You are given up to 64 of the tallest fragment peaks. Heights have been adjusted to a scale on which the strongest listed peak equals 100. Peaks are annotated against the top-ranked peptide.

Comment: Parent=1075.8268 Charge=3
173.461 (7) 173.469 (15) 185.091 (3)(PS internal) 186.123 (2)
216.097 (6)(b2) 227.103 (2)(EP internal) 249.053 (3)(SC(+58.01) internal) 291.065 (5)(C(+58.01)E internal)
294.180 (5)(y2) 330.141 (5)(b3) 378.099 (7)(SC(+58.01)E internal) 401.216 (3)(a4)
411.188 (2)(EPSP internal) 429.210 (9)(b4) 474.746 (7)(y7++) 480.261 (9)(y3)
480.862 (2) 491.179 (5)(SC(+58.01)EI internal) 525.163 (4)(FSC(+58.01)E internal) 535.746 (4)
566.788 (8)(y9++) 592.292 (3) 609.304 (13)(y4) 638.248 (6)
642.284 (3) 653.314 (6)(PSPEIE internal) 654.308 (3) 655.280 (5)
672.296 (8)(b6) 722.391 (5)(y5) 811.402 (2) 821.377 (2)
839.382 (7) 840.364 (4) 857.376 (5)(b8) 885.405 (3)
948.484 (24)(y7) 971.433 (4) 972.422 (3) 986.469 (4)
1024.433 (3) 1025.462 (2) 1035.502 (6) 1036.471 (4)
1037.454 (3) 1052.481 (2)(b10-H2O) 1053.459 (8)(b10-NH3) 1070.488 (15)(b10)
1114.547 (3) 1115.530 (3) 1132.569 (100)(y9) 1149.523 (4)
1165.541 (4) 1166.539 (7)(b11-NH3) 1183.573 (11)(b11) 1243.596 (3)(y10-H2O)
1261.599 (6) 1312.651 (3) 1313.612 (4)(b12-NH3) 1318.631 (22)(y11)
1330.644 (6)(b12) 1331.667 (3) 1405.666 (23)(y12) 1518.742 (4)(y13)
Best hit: SQNVNEGQNVLFSC(+58.01)EISGEPSPEIEWFK, probability 0.99
PTMs: carboxymethylation on C14 | Theoretical neutral mass: 3224.4608 Da | Mass error: -0.7 ppm | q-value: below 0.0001

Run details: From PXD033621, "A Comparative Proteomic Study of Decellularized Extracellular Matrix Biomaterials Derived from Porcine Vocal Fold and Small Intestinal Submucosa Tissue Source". The sample under study is from Sus scrofa. The sample: material: vocal fold; treatment: native (not decellularized). Digested with trypsin. The mass spectrometer was Orbitrap Fusion.